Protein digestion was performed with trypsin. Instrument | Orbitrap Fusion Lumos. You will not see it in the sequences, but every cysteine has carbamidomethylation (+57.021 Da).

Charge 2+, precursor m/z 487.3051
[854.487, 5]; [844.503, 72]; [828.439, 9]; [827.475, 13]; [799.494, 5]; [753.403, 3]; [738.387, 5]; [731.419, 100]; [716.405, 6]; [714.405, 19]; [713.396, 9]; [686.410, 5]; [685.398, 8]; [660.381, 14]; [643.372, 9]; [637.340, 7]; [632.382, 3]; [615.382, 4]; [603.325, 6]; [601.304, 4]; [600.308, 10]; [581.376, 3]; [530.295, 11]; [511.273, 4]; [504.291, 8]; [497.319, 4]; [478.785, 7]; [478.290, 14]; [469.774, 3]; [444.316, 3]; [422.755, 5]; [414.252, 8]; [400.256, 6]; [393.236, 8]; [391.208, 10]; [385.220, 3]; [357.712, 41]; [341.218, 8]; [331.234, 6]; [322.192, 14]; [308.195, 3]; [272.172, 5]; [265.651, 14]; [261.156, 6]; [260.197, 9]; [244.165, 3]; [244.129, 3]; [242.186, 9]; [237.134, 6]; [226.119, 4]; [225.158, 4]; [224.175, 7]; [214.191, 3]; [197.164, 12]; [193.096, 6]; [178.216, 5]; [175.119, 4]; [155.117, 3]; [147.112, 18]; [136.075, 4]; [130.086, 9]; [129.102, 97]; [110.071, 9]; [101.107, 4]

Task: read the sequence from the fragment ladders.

The neutral mass calculated from the precursor m/z 487.3051 and charge 2+ is 972.596 Da.

Starting from water plus a proton (19.018), the y series reads from the C-terminus:
y1 147.112: +128.094 = K
y2 260.197: +113.085 = L/I
y3 331.234: +71.037 = A
y4 444.316: +113.082 = L/I
y5 581.376: +137.060 = H
The gap from the last y ion to the whole peptide (MH+) is 392.23, which corresponds to an unread stretch

For the b series, read from the N-terminus and start from a proton (1.007):
b ion 393.236: +392.229 = an unread stretch
b ion 530.295: +137.059 = H
b ion 643.372: +113.077 = L/I
Beyond the last b ion, up to the whole peptide (MH+, less water): 312.22 = maybe R + R

What the steps support is <gap 392.229>HLALK; they leave the rest open. Leu and Ile weigh the same, so both are written L.

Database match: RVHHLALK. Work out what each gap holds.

RVH weighs 392.228, for the gap of 392.229.
Its calculated mass is 972.598 Da, and the precursor gives 972.596.

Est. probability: 0.85
Interpreted peaks: Imm-K = 101.107, Imm-H = 110.071, y1-H2O = 129.102, y1-NH3 = 130.086, y1 = 147.112, y2 = 260.197, b4^2+ = 265.651, b5^2+ = 322.192, y3 = 331.234, b6^2+ = 357.712, b3 = 393.236, b7^2+ = 414.252, y4 = 444.316, b4 = 530.295, y5 = 581.376, a5 = 615.382, b5 = 643.372
Likely interfering peptide: KLAYRPPK, 2+, precursor 486.80. Ions: b2 = 242.186, y2 = 244.165, y3 = 341.218, y4 = 497.319, b5 = 632.382, y5 = 660.381, y6 = 731.419, y7 = 844.503